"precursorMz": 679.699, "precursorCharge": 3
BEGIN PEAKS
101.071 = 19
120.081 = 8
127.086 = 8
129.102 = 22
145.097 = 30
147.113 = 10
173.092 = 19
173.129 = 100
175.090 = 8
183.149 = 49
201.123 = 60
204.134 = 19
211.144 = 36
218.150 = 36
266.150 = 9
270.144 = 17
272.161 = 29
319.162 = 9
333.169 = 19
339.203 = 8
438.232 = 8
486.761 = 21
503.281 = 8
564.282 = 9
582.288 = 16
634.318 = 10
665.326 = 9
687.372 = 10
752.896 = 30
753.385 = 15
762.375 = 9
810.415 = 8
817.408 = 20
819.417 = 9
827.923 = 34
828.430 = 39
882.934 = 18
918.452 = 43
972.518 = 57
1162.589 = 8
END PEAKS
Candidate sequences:
* TAPLPPASQTTPLQMALN(deam)GK: good, 90%
Chemical formula: C89H149N23O29S; Monoisotopic mass: 2036.0612 Da; Explained intensity: 42%; Protein: Nuclear pore complex protein Nup98-Nup96 (NUP98, P52948); Neutral mass: 2036.075 Da; Residues whose order the peaks leave open: T1-A2, P5-T11, A16-L17
Peak identities: 147.113 = y(1); 204.134 = y(2); 319.162 = y(3); 503.281 = y(5); 634.318 = y(6); 762.375 = y(7); 438.232 = y(8)^2; 972.518 = y(9); 486.761 = y(9)^2; 827.923 = y(16)^2; 173.092 = b(2); 270.144 = b(3); 1162.589 = b(12); 129.102 = y(1)-18; 819.417 = y(16)-17^2; 145.097 = a(2); 266.150 = internal PPA; 339.203 = internal PLQ; 582.288 = internal PPASQT; 101.071 = immonium Q; 828.430 = y(16)^2 M+1

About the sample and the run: The origin of the sample is Homo sapiens. Experimental condition: method: Q Exactive, LC-MS/MS. Cleavage enzyme: trypsin. Peptides were fragmented with HCD.